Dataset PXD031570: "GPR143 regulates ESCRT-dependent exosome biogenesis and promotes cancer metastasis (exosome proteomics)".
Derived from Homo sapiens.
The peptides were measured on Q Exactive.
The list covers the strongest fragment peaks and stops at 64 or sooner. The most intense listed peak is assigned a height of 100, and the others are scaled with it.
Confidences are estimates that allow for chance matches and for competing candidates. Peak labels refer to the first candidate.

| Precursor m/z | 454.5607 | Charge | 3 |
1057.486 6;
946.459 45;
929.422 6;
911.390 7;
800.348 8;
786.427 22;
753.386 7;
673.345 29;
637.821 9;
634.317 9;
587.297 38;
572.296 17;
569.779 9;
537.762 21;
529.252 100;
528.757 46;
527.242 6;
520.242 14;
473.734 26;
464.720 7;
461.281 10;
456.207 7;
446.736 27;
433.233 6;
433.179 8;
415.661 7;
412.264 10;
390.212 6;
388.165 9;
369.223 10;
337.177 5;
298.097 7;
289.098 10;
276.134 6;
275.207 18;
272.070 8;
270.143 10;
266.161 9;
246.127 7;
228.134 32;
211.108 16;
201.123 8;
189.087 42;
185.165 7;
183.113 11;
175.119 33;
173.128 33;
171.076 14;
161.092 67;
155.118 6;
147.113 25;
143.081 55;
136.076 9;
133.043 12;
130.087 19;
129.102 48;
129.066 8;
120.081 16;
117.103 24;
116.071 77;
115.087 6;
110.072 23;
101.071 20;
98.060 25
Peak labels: 529.252 = y(8)-NH3(2+); 161.092 = a(2); 129.102 = y(1)-H2O; 528.757 = y(8)-H2O(2+); 946.459 = y(7); 189.087 = b(2); 587.297 = y(9)(2+); 173.128 = internal TV-CO; 228.134 = internal VQ; 673.345 = y(5); 473.734 = y(7)(2+); 147.113 = y(1); 110.072 = imm. H; 786.427 = y(6); 537.762 = y(8)(2+); 101.071 = imm. Q; 130.087 = y(1)-NH3; 275.207 = y(2); 572.296 = y(4); 171.076 = b(2)-H2O; 133.043 = imm. C(cam); 183.113 = internal TV-H2O; 412.264 = y(3); 289.098 = internal QC(cam); 270.143 = b(3)-H2O; 266.161 = internal HK; 637.821 = y(10)(2+); 388.165 = internal VQC(cam); 201.123 = internal TV; 298.097 = internal C(cam)H; 527.242 = internal TC(cam)HK; 1057.486 = y(8)-NH3; 337.177 = y(5)(2+)
Hits: {"STVQC(cam)LTC(cam)HKK": "99%"}
Modifications: carbamidomethylation on C5 and carbamidomethylation on C8; Precursor mass error: +0.8 ppm; Intensity explained: 64%; Bond coverage: 10 of 10; From protein: Ubiquitin carboxyl-terminal hydrolase 8 (USP8, P40818); Residues: 932-942; Protein's organism: Homo sapiens; Residues whose order the peaks leave open: none